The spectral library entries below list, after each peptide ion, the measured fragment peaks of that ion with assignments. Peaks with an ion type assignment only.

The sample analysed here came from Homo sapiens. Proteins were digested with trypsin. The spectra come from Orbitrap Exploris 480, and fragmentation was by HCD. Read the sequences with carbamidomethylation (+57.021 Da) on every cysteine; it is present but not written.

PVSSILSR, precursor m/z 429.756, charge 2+
169.133 65 a_2
175.119 20 y_1
197.128 50 b_2
262.151 2 y_2
284.160 4 b_3
353.182 2 b_4-H2O
358.208 3 y_3-NH3
375.235 4 y_3
420.747 4 p-H2O++
488.319 4 y_4
575.351 9 y_5
644.371 3 y_6-H2O
662.383 100 y_6
743.441 2 y_7-H2O
761.451 28 y_7
P(correct): 99%

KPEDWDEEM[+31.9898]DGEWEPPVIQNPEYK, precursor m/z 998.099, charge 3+
129.102 5 y_1-H2O
147.113 1 y_1
159.092 20 imm. W
227.103 1 b_4-NH3++
294.181 3 internal PPV
302.098 1 internal DGE
310.177 6 y_2
316.129 5 internal EW
407.266 7 internal PPVI
470.224 2 b_4
535.325 1 internal PPVIQ
536.271 5 y_4
544.293 5 y_9++
592.819 100 y_10++
649.367 5 internal PPVIQN
650.315 2 y_5
656.305 1 b_5
738.266 2 b_12-H2O++
747.272 2 b_12++
761.344 1 y_6-NH3
771.331 3 b_6
778.373 5 y_6
831.305 2 b_13-H2O++
831.807 3 b_13-NH3++
834.405 4 y_14-H2O++
840.313 6 b_13++
891.457 6 y_7
895.829 3 b_14-H2O++
900.373 2 b_7
904.835 8 b_14++
953.357 1 b_15++
953.861 2 b_15++ M+1
990.527 2 y_8
1029.416 2 b_8
1087.577 11 y_9
1167.608 1 y_10-NH3
1184.630 56 y_10
1192.447 2 b_9
1295.667 1 y_11-H2O
1307.471 3 b_10
1313.674 5 y_11
1364.497 3 b_11
1475.528 3 b_12-H2O
1493.537 20 b_12
1499.749 1 y_12
1679.609 5 b_13
1808.660 18 b_14
P(correct): 90%